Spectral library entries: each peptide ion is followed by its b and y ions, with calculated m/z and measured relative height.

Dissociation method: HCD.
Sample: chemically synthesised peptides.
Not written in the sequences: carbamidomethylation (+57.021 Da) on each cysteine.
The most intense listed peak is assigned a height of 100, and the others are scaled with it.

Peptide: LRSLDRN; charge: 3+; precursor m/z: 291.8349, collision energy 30
133.061	8	y1
270.192	55	b2
289.162	58	y2
357.224	50	b3
380.707	42	y6 2+
404.189	100	y3
517.273	8	y4
604.305	9	y5

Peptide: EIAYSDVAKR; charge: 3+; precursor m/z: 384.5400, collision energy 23
175.119	2	y1
237.163	2	y4 2+
243.134	2	b2
294.677	2	y5 2+
338.193	46	y6 2+
374.251	5	y3
419.725	60	y7 2+
455.243	100	y8 2+
473.319	4	y4
511.785	2	y9 2+
588.346	6	y5
675.378	20	y6

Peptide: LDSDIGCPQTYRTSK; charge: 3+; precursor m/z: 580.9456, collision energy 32
147.113	8	y1
229.118	38	b2
316.150	7	b3
431.177	13	b4
490.762	40	y8 2+
570.777	15	y9 2+
599.288	40	y10 2+
654.357	9	y5
655.830	46	y11 2+
713.343	16	y12 2+
755.405	19	y6
756.859	56	y13 2+
814.373	48	y14 2+
883.463	8	y7
980.516	100	y8
1140.547	9	y9
1197.568	20	y10

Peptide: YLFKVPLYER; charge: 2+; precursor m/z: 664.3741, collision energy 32
175.119	10	y1
277.155	29	b2
339.184	2	y5 2+
424.223	5	b3
452.766	2	y7 2+
467.225	1	y3
526.300	7	y8 2+
552.318	4	b4
582.842	3	y9 2+
651.386	15	b5
677.362	100	y5
776.430	40	y6
904.525	24	y7
1051.594	27	y8
1164.678	2	y9

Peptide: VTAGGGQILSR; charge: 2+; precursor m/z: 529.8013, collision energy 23
175.119	3	y1
201.123	53	b2
262.151	12	y2
272.160	2	b3
329.182	8	b4
375.235	11	y3
386.203	3	b5
394.225	3	y8 2+
429.743	53	y9 2+
480.267	44	y10 2+
488.319	8	y4
571.283	3	b7
616.378	5	y5
673.399	11	y6
684.367	5	b8
730.421	22	y7
787.442	56	y8
797.452	5	b9
858.479	100	y9
959.527	11	y10

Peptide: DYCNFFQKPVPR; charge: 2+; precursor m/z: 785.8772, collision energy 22
175.119	6	y1
272.172	38	y2
279.098	6	b2
371.240	2	y3
439.128	14	b3
468.293	82	y4
509.795	2	y8 2+
553.171	11	b4
566.817	9	y9 2+
596.388	31	y5
646.832	55	y10 2+
700.240	28	b5
724.446	21	y6
728.364	100	y11 2+
847.308	14	b6
871.515	36	y7
975.367	14	b7
1018.583	15	y8
1103.462	6	b8
1132.626	15	y9
1292.657	7	y10
1299.583	15	b10

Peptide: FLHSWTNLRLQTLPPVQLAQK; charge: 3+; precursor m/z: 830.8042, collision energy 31
147.113	37	y1
243.129	10	b4 2+
261.160	7	b2
275.171	34	y2
294.179	10	y5 2+
346.208	24	y3
398.219	76	b3
440.766	22	y8 2+
459.293	10	y4
485.251	7	b4
587.351	10	y5
698.878	24	b11 2+
749.402	32	b12 2+
805.944	46	b13 2+
854.470	10	b14 2+
880.525	93	y8
910.541	32	y16 2+
1003.581	37	y17 2+
1047.097	100	y18 2+
1115.626	22	y19 2+

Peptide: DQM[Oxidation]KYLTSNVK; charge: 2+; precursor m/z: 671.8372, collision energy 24
244.093	25	b2
548.304	25	y5
550.294	50	y9 2+
614.324	100	y10 2+
661.388	50	y6
824.451	75	y7
952.546	50	y8

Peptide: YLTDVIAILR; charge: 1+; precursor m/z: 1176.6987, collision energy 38
175.119	81	y1
277.155	72	b2
288.203	18	y2
378.202	17	b3
401.287	9	y3
472.324	15	y4
493.229	72	b4
585.408	10	y5
592.298	41	b5
684.477	100	y6
705.382	9	b6
776.419	10	b7
799.504	7	y7
889.503	2	b8
900.551	2	y8
1013.635	3	y9

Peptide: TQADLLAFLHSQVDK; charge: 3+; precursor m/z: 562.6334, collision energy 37
147.113	28	y1
230.114	100	b2
262.140	40	y2
301.151	17	b3
357.182	23	y6 2+
361.208	17	y3
413.725	13	y7 2+
416.178	5	b4
487.259	18	y8 2+
489.267	15	y4
522.777	33	y9 2+
529.262	3	b5
576.299	68	y5
579.319	23	y10 2+
635.861	7	y11 2+
642.346	1	b6
693.375	4	y12 2+
713.358	78	y6
728.893	6	y13 2+
826.442	40	y7
973.510	45	y8
1044.547	58	y9
1157.631	16	y10
1270.715	1	y11

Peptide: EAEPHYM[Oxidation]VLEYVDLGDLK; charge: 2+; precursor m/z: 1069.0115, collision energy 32
147.113	38	y1
201.087	10	b2
260.197	100	y2
330.130	8	b3
375.224	17	y3
432.245	48	y4
545.329	77	y5
564.241	32	b5
608.271	4	b10 2+
660.356	43	y6
689.803	4	b11 2+
727.305	30	b6
739.337	3	b12 2+
759.425	15	y7
855.924	23	y14 2+
874.340	14	b7
904.450	60	y15 2+
922.488	29	y8
973.408	15	b8
1004.490	6	y17 2+
1051.531	32	y9
1086.492	15	b9
1164.615	31	y10
1215.535	24	b10
1263.683	22	y11
1378.598	13	b11
1410.719	10	y12
1477.667	8	b12
1573.782	17	y13
1592.694	9	b13
1877.826	7	b16

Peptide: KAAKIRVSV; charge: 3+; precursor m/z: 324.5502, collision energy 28
118.086	46	y1
200.139	23	b2
205.118	30	y2
271.176	18	b3
334.732	18	b6 2+
351.237	38	y6 2+
384.266	11	b7 2+
386.756	34	y7 2+
399.271	67	b4
422.274	73	y8 2+
427.782	16	b8 2+
460.288	71	y4
512.355	3	b5
573.372	100	y5
701.467	42	y6
772.504	8	y7

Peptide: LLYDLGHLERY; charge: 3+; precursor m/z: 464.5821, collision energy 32
182.081	25	y1
227.175	24	b2
338.182	13	y2
359.188	31	y5 2+
387.698	44	y6 2+
444.240	63	y7 2+
467.225	25	y3
501.754	92	y8 2+
580.309	51	y4
583.285	90	y9 2+
639.828	13	y10 2+
717.368	29	y5
774.389	100	y6
887.473	28	y7
1002.500	54	y8
1165.564	6	y9

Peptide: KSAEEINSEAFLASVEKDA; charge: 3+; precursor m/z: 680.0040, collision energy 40
205.082	18	y2
333.177	100	y3
416.214	15	b4
430.211	15	b8 2+
462.219	52	y4
530.251	12	b10 2+
545.257	45	b5
561.288	21	y5
648.320	45	y6
658.341	52	b6
719.357	58	y7
772.384	45	b7
832.441	15	y8
859.416	39	b8
988.458	36	b9
1059.495	73	b10
1206.564	30	b11